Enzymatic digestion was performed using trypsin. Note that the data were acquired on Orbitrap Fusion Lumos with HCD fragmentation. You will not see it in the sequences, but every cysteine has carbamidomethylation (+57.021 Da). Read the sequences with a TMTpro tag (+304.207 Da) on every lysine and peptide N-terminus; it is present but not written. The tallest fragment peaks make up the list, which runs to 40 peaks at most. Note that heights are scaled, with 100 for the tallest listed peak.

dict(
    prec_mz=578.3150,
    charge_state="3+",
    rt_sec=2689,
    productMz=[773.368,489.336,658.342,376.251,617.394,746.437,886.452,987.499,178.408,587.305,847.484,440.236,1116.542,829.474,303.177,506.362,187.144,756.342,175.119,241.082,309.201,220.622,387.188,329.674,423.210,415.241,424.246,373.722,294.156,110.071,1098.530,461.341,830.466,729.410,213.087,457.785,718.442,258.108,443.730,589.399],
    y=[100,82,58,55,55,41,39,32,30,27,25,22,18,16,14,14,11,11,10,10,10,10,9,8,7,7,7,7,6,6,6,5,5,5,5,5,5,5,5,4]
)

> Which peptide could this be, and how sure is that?
ALQETIDAFHQR (99%)

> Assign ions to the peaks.
110.07 = imm(H), 175.12 = y1, 220.62 = y3++, 258.11 = int. QE, 294.16 = y4++, 303.18 = y2, 329.67 = y5++, 376.25 = b1, 387.19 = y6++, 423.21 = y3-NH3, 440.24 = y3, 443.73 = y7++, 461.34 = a2, 489.34 = b2, 587.31 = y4, 589.40 = a3, 617.39 = b3, 658.34 = y5, 718.44 = a4, 729.41 = b4-NH3, 746.44 = b4, 756.34 = y6-NH3, 773.37 = y6, 829.47 = b5-H2O, 847.48 = b5, 886.45 = y7, 987.50 = y8, 1098.53 = y9-H2O, 1116.54 = y9

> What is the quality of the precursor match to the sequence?
From the calculated m/z, 578.3149, an error of +0.2 ppm follows.

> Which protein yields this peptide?
FYVE, RhoGEF and PH domain-containing protein 4 (FGD4, Q96M96), residues 515 to 526.

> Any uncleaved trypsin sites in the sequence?
Missed cleavages: none.

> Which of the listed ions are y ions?
y1, y2, y3, y4, y5, y6, y7, y8 and y9.